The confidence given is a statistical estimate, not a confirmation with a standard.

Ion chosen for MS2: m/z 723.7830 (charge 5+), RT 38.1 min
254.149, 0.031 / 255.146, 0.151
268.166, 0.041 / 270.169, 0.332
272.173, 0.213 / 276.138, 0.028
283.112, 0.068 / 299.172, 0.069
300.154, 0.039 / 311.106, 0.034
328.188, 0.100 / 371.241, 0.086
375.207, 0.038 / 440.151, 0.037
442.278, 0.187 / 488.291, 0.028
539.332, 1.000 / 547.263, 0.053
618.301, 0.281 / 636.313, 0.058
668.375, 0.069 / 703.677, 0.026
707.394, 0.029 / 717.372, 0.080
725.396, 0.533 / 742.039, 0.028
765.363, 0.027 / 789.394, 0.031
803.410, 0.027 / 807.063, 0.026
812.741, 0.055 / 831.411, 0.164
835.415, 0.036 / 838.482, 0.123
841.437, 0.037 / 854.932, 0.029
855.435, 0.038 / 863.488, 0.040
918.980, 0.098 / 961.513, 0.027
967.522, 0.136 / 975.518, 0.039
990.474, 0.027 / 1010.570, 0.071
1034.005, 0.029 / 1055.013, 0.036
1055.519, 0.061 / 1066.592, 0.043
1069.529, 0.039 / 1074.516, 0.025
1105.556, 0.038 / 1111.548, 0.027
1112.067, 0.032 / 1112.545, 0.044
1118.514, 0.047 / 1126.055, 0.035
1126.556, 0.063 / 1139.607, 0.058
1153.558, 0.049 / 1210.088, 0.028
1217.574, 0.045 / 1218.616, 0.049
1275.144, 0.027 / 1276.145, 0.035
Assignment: VLDPLMHQLRNDEFKDDAINALVELGEPAVPR - 99%
Formula: C159H256N44O50S
Calculated mass: 3613.8563 Da
Intensity explained: 65%
Protein match: HEAT repeat domain-containing protein (NITMOv2_1179, A0A0K2G9J4)
Residues: 146-177
Organism: Nitrospira moscoviensis
Residues whose order the peaks leave open: V1-D3, P4-F14, I19-A21, P31-R32
Identified fragments: y5 539.332, y7 725.396, y5(2+) 270.169, y2 272.173, y4 442.278, y2-NH3 255.146, y9 967.522, y8 838.482, b3 328.188, b15(2+) 918.980, y3 371.241, y6 668.375, internal-AIN 299.172, b21(3+) 812.741, b21(2+) 1218.616, y10 1066.592, internal-PAV 268.166, b18(2+) 1069.529, internal-DAI 300.154, b14(2+) M+1 855.435, y23-NH3(2+) 1276.145, b14(2+) 854.932, b17(2+) 1034.005, b21-NH3(2+) 1210.088, b22(2+) 1275.144

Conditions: Material from Nitrospira moscoviensis was analysed. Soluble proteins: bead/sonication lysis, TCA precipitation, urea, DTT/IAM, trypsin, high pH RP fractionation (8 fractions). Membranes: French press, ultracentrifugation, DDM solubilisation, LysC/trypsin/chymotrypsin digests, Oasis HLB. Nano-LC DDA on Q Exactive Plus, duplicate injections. Experimental condition: strain: M-1; genome: NZ_CP011801.1; material: cells; medium: NOB mineral salts medium with nitrite; setting: membrane bioreactor, steady state; extract: membrane protein fraction (DDM solubilised). Protease for the digest: trypsin.